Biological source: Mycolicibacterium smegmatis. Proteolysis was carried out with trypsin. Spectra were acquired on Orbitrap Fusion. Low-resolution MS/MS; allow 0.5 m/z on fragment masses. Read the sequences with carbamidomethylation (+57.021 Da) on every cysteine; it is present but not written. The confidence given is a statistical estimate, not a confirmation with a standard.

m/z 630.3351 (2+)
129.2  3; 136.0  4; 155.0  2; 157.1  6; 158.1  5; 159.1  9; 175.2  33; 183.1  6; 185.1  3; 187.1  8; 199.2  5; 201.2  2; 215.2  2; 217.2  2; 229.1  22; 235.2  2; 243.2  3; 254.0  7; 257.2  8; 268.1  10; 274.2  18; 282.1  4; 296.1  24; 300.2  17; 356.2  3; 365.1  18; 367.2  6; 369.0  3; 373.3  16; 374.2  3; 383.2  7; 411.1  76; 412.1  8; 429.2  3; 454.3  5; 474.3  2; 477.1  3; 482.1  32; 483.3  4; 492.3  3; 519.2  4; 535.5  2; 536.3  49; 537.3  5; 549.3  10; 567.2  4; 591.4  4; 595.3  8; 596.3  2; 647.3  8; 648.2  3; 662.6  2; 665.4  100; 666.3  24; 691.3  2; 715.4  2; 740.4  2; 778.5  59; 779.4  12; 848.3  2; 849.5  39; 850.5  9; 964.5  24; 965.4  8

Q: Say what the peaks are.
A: y5+ at 665.4, b4+ at 411.1, y6+ at 778.5, y4+ at 536.3, y7+ at 849.5, y1+ at 175.2, b5+ at 482.1, b3+ at 296.1, y8+ at 964.5, y5+ M+1 at 666.3, y2+ at 274.2, y3+ at 373.3, y6+ M+1 at 779.4, a3+ at 268.1, y7+ M+1 at 850.5, b4+ M+1 at 412.1, y2-NH3+ at 257.2, y8+ M+1 at 965.4, b6+ at 595.3, y5-H2O+ at 647.3, a4+ at 383.2, y1-H2O+ at 157.1, b2+ at 183.1, y4+ M+1 at 537.3, imm. Y at 136.0, y4-NH3+ at 519.2, y3+ M+1 at 374.2, y3-NH3+ at 356.2, y5-H2O+ M+1 at 648.2, a2+ at 155.0, b6+ M+1 at 596.3

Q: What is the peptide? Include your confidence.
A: (-17.03)-QALDAIEYVVR
How sure: confident, 99%